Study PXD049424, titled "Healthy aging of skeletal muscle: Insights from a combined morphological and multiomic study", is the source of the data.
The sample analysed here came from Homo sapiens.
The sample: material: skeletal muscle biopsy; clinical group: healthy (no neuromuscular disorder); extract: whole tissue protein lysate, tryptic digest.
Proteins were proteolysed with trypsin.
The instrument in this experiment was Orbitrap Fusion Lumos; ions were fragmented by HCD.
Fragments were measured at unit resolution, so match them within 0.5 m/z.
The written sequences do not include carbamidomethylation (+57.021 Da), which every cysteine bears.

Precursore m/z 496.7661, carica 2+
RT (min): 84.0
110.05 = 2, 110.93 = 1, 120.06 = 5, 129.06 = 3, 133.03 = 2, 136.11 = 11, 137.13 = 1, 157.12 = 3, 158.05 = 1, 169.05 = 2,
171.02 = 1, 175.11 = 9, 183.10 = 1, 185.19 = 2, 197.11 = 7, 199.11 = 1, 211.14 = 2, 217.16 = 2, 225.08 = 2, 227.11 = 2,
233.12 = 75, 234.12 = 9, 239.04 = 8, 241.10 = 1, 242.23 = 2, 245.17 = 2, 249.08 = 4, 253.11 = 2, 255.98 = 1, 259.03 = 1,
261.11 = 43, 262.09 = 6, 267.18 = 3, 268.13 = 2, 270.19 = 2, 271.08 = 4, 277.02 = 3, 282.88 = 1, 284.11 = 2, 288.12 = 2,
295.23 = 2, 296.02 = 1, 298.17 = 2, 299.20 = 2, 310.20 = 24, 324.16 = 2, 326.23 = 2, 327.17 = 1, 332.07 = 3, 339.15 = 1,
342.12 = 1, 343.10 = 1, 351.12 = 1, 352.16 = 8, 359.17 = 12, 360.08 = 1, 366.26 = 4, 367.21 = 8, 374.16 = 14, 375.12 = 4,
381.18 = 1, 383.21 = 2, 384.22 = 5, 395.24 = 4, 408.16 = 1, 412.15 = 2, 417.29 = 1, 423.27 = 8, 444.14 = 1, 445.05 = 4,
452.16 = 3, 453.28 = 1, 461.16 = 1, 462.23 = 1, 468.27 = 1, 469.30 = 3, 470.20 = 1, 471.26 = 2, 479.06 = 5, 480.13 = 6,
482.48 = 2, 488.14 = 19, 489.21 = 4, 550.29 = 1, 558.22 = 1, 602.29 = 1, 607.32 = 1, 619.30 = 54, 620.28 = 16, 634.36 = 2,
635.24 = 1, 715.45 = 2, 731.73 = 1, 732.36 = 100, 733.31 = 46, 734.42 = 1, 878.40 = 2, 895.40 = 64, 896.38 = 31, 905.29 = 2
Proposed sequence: EMLFIPSR, probability 0.85 / EMLIFPSR, probability 0.10
The order of two neighbouring residues is in doubt.
PTMs: none | Formula: C45H73N11O12S | Error: +1.6 ppm | Matched intensity: 57% | Cleavages seen: 5 of 7 | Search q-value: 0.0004 | Measured neutral mass: 991.518 Da | Residues the ladder does not order: E1-M2, F4-I5
Annotated peaks for the leading candidate: y6 732.36, a2 233.12, y5 619.30, y6 isotope 733.31, b2 261.11, y5++ 310.20, y5 isotope 620.28, b3 374.16, y3 359.17, y1 175.11, y2 262.09, imm(F) 120.06, b3 isotope 375.12, y1-H2O 157.12, y2-NH3 245.17, y6-NH3 715.45, y3 isotope 360.08